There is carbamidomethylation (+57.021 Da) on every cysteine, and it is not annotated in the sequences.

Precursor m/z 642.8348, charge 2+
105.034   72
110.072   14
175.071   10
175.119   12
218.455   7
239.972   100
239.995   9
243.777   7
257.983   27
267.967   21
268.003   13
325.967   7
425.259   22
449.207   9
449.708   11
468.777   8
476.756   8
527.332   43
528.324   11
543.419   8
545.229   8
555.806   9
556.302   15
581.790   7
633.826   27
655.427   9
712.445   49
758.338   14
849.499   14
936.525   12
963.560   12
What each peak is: immonium H = 110.072, b2 = 175.071, y1 = 175.119, y8^2 = 425.259, y9^2 = 468.777, y5 = 527.332, y11^2 = 555.806, parent-18^2 = 633.826, y6 = 655.427, y7 = 712.445, b8 = 758.338, y8 = 849.499, y9 = 936.525
Rank 1: SSSSSHGKPALAR
Conf.: confident
Elemental formula: C52H89N19O19
Calculated monoisotopic mass: 1283.6582 Da
Precursor error: -2.5 ppm
Backbone bonds with an ion: 7 of 12
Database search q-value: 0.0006
Measured neutral mass: 1283.655 Da

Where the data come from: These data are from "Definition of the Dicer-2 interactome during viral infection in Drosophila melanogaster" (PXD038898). The sample was obtained from Drosophila melanogaster. Whole flies lysed, anti-GFP immunoprecipitation (uMACS), methanol/ammonium acetate precipitation, reduction-alkylation, trypsin digestion; nanoLC C18 reversed-phase, Q Exactive Plus, positive mode DDA, HCD; spectral counting. Sample conditions: material: whole adult flies; extract: anti-GFP immunoprecipitate. The protease used was trypsin.